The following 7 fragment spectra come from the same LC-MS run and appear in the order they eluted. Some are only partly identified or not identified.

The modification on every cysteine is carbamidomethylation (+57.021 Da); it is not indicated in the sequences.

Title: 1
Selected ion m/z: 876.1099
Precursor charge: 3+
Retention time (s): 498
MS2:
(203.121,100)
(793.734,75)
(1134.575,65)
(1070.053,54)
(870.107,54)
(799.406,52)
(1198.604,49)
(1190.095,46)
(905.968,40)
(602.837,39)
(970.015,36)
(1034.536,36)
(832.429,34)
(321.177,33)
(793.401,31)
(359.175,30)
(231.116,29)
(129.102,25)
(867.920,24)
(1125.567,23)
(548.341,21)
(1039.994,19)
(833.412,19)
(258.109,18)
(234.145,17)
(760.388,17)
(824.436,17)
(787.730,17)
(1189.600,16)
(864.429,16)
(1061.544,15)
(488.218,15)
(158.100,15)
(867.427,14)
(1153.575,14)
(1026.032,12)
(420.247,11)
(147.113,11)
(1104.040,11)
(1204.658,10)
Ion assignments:
ion	m/z
y1-18	129.10
y1	147.11
y2	234.15
y22(3+)	833.41
y15-17(2+)	867.43
precursor-18(3+)	870.11
Proposed peptide: KSDPVVSYRETVSEESNVLCLSK
Confidence: long shot, 30%
Also possible: none

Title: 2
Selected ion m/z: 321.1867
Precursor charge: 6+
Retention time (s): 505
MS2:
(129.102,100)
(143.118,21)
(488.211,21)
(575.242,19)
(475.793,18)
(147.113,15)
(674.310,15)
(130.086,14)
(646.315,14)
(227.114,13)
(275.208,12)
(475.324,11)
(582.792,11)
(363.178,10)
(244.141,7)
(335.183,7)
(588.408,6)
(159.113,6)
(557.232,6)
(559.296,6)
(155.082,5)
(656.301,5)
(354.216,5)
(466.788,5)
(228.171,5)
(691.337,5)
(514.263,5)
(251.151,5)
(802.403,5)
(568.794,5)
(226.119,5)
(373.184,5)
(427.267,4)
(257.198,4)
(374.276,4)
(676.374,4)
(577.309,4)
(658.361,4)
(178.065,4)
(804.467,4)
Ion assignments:
ion	m/z
y1-18	129.10
y1-17	130.09
a2	143.12
y1	147.11
y4(3+)	159.11
int(PGA)	226.12
y2-18	257.20
y2	275.21
int(KPGA)	354.22
int(PGAH)	363.18
int(SRE)	373.18
y3	374.28
y8(2+)	427.27
y9-18(2+)	466.79
y4	475.32
y9(2+)	475.79
int(SRED)	488.21
int(PGAHLT)	577.31
y5	588.41
Proposed peptide: AVSREDSVKPGAHLTVKK
Confidence: very likely, 90%
Also possible: none

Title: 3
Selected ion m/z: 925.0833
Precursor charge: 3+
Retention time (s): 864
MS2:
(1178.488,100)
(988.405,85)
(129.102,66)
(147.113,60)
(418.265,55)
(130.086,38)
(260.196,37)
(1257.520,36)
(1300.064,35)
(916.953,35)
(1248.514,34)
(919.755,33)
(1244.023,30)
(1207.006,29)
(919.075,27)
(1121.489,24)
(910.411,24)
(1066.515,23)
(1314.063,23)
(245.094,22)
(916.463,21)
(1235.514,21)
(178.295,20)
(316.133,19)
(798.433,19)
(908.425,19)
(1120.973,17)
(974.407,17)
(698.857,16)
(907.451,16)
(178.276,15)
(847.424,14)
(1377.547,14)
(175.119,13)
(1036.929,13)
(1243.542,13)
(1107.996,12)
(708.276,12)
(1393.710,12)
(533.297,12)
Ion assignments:
ion	m/z
y1-18	129.10
y1-17	130.09
y1	147.11
b2	245.09
y2	260.20
b3	316.13
y4	418.27
y5	533.30
y13(2+)	698.86
y8	798.43
precursor-18(3+)	919.08
b17(2+)	988.41
b18(2+)	1036.93
b20(2+)	1120.97
b21(2+)	1178.49
b22(2+)	1207.01
b11	1248.51
b23(2+)	1257.52
b24(2+)	1314.06
b12	1377.55
Proposed peptide: (ac)-AMAEGERTECAETPRDEPPADGTLK
Confidence: very likely, 90%
Also possible: none

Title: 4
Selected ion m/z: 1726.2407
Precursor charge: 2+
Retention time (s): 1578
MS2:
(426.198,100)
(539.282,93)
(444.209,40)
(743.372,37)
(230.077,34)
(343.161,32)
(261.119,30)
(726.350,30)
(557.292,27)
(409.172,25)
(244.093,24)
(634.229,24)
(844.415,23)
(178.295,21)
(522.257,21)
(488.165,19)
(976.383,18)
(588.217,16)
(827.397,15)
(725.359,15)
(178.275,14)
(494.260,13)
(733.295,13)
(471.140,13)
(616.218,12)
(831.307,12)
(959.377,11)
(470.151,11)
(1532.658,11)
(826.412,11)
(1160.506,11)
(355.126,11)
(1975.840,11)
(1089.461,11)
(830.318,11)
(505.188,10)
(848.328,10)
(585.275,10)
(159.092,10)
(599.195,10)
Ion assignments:
ion	m/z
imm W	159.09
b2	230.08
y2-17	244.09
y2	261.12
b3	343.16
b4-18	426.20
b4	444.21
y4-17	488.17
y4	505.19
b5-18	539.28
b5	557.29
y5-18	616.22
y5	634.23
b6-18	725.36
b6-17	726.35
y6	733.30
b6	743.37
b7-18	826.41
b7-17	827.40
y7-18	830.32
b7	844.42
y7	848.33
y8	976.38
y9	1089.46
y10	1160.51
Proposed peptide: DNLTLWTSDMQGDGEEQNKEALQDVEDENQ
Confidence: very likely, 90%
Also possible: none

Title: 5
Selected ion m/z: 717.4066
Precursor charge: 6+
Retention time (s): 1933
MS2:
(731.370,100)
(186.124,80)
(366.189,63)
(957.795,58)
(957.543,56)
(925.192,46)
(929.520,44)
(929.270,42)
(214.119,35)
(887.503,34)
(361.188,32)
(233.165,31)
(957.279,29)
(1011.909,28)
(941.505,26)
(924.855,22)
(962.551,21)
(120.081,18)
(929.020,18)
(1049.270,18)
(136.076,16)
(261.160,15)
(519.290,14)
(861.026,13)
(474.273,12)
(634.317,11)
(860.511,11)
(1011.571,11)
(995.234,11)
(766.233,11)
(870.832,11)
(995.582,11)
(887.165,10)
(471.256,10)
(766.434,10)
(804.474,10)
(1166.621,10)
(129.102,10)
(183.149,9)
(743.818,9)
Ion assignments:
ion	m/z
imm F	120.08
imm Y	136.08
a2	186.12
b2	214.12
int(FI-28)	233.17
int(FI)	261.16
b3	361.19
y6(2+)	366.19
y8(2+)	471.26
b4	474.27
y4	519.29
y5	634.32
y6	731.37
y8	941.51
Proposed peptide: NVFIIGATNRPDIIDPAILRPGRLDQLIYIPLPDEKSR
Confidence: toss-up, 60%
Also possible: none

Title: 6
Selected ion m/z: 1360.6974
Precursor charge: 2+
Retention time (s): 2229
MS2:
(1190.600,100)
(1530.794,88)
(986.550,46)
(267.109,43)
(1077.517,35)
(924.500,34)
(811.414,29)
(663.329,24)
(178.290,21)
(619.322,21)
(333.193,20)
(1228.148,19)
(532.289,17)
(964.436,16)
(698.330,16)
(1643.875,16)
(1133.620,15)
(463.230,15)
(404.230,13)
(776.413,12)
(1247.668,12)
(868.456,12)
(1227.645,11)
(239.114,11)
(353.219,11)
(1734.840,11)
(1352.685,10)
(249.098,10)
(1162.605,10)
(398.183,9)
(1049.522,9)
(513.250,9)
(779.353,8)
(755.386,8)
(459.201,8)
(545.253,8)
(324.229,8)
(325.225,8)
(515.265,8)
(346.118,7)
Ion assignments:
ion	m/z
a2	239.11
b2-18	249.10
b2	267.11
int(IIP)	324.23
y2	333.19
int(CGQ)	346.12
int(PVGV)	353.22
int(PWN)	398.18
y3	404.23
int(CGQI)	459.20
b4	463.23
int(PVGVC)	513.25
y4-17	515.27
y4	532.29
int(PWNF)	545.25
b6	619.32
y5	663.33
int(PWNFPL)	755.39
y6	776.41
b7	779.35
b9	964.44
y8	986.55
a10	1049.52
b10	1077.52
y9	1133.62
a11	1162.61
b11	1190.60
y21(2+)	1227.65
y21(2+) isotope	1228.15
y10	1247.67
y12	1530.79
y13	1643.88
b15	1734.84
Proposed peptide: HEPVGVCGQIIPWNFPLLMQAWK
Confidence: near certain, 99%
Also possible: none

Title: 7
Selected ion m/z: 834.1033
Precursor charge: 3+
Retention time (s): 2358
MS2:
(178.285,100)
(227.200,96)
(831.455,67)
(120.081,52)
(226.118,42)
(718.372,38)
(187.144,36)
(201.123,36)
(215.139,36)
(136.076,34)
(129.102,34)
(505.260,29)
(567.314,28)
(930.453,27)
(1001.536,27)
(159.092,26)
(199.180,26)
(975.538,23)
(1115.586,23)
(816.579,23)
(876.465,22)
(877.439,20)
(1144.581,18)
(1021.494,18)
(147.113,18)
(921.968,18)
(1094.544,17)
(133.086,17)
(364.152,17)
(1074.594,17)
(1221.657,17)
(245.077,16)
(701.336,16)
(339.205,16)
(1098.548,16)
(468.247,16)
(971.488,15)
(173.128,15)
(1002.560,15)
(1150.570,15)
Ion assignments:
ion	m/z
imm F	120.08
a2	129.10
y1	147.11
int(PQI)	339.21
int(TFD)	364.15
int(PQIE)	468.25
y5	505.26
int(PQIEV)	567.31
y7	718.37
y8	831.46
Proposed peptide: GVPQIEVTFDIDANGILNVTAADK
Confidence: toss-up, 60%
Also possible: none

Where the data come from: Sample: Mus musculus. Sample details: material: chromatoid body from testis; genotype: Smg6 germ-cell conditional knockout (Ngn3-Cre); extract: DDX4 immunoprecipitation (chromatoid body isolation). Proteolysis: trypsin. Acquired on LTQ Orbitrap Elite with HCD.